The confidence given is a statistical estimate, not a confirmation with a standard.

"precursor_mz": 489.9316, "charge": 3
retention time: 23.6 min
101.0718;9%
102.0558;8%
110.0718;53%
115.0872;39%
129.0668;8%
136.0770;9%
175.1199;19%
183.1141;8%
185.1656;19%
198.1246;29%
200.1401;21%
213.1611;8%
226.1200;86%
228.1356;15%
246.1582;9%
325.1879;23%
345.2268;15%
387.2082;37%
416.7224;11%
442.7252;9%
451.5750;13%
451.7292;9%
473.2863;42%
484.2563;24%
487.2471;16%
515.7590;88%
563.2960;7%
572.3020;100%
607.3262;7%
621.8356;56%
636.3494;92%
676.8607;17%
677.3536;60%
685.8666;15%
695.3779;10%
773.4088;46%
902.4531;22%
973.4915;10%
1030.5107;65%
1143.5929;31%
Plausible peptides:
#1 LNPIWPNATTQGR - 0.90
Mods: none; Intensity explained: 35%; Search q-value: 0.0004; Protein: NADH-dependent phenylglyoxylate dehydrogenase subunit epsilon (DEACI_1091, A0A8S0W288); Location: 287-299; Precursor neutral mass: 1466.773 Da
Assignments: 101.0718 is immonium Q; 175.1199 is y1; 200.1401 is a2; 228.1356 is b2; 325.1879 is b3; 484.2563 is p-NH3³⁺; 515.7590 is y9²⁺; 563.2960 is y10-H2O²⁺; 572.3020 is y10²⁺; 607.3262 is b5-NH3; 1030.5107 is y9; 1143.5929 is y10

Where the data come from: The sample comes from Acididesulfobacillus acetoxydans. Conditions of this sample: strain: DSM 29876; material: cells; medium: anoxic basal medium with glycerol and yeast extract; time: mid-exponential phase; treatment: sulfate as electron acceptor (20 mM sulfate). Proteins were digested with trypsin. Data were collected with HCD fragmentation on Orbitrap Exploris 480.